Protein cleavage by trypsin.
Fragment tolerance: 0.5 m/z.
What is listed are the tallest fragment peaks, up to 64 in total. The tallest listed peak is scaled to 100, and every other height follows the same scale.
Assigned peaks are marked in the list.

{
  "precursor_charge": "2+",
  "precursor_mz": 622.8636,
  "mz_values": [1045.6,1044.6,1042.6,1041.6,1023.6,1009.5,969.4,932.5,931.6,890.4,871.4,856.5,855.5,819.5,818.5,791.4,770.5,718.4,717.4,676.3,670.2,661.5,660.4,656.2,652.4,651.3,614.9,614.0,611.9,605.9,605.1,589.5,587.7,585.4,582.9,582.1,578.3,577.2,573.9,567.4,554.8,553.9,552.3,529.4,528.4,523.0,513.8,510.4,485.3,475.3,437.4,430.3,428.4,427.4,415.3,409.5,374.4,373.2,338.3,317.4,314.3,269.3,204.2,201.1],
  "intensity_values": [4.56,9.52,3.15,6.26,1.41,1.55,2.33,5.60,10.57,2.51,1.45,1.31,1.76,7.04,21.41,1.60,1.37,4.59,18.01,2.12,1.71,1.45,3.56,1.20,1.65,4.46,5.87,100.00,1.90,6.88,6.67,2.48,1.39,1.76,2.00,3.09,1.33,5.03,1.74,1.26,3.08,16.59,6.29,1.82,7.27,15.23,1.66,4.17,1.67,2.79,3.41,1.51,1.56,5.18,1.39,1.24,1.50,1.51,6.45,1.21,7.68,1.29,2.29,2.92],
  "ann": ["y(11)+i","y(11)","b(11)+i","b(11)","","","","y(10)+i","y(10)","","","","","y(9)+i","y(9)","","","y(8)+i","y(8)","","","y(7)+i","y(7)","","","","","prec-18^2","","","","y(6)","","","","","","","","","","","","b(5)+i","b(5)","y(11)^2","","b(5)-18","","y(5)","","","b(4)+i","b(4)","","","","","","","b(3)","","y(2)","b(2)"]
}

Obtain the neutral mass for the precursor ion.
1243.713 Da; that is (m/z − 1.00728) times 2.

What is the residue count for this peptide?
The peptide has 13 residues.

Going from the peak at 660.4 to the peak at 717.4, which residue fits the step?
The spacing comes out at 57.0. That corresponds to glycine (G), residue mass 57.0.

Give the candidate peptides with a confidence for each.
TVIITGANTGIGK 99%

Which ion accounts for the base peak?
The annotation at m/z 614.0 is prec-18^2, which stands for the whole peptide after loss of water.

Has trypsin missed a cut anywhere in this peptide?
No missed cleavages.

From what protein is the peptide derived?
Retinol dehydrogenase 12 (CGI_10022993, K1QXA1), residues 291 to 303 (shared; other genes: 7).

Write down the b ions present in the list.
b2, b3, b4, b5 and b11.